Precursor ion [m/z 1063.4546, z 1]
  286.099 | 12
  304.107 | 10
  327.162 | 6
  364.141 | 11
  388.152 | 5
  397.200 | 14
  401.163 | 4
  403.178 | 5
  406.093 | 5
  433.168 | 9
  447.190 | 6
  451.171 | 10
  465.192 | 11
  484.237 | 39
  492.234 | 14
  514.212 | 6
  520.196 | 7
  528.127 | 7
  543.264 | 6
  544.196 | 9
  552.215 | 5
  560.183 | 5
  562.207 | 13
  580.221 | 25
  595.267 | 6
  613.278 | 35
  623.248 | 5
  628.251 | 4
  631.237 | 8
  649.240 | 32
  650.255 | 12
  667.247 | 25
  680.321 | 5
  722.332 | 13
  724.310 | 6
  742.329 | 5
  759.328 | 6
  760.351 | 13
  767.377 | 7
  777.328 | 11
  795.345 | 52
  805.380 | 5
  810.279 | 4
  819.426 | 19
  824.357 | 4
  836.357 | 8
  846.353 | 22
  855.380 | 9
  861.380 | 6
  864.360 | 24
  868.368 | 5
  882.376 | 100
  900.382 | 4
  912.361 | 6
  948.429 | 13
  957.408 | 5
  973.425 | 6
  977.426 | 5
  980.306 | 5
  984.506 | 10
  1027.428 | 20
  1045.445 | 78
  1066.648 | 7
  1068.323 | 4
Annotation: 397.200 (y3), 484.237 (y4), 613.278 (y5), 760.351 (y6), 861.380 (y7), 948.429 (y8), 304.107 (b3), 451.171 (b4), 580.221 (b5), 667.247 (b6), 795.345 (b7), 882.376 (b8), 595.267 (y5-H2O), 742.329 (y6-H2O), 433.168 (b4-H2O), 562.207 (b5-H2O), 649.240 (b6-H2O), 777.328 (b7-H2O), 864.360 (b8-H2O), 1045.445 (prec-H2O), 364.141 (internal-FES), 465.192 (internal-STFE), 492.234 (internal-FESK)
Candidate: DSTFESKSY (prob. 0.99)
Molecular formula: C46H66N10O19
Cleavages seen: 8 of 8
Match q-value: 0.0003
Protein: Fibrinogen alpha chain (FGA, P02671)
Protein positions: 593-601
Organism: Homo sapiens
Precursor neutral mass: 1062.447 Da
Residues the ladder does not order: none

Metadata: Derived from Homo sapiens. Sample conditions: material: pleural effusion cells; clinical group: epithelioid malignant pleural mesothelioma; extract: HLA class I peptides (W6/32 immunoprecipitation). Was there a digestion step? No, the peptides were measured without protease treatment. Instrument | Bruker Daltonics timsTOF series.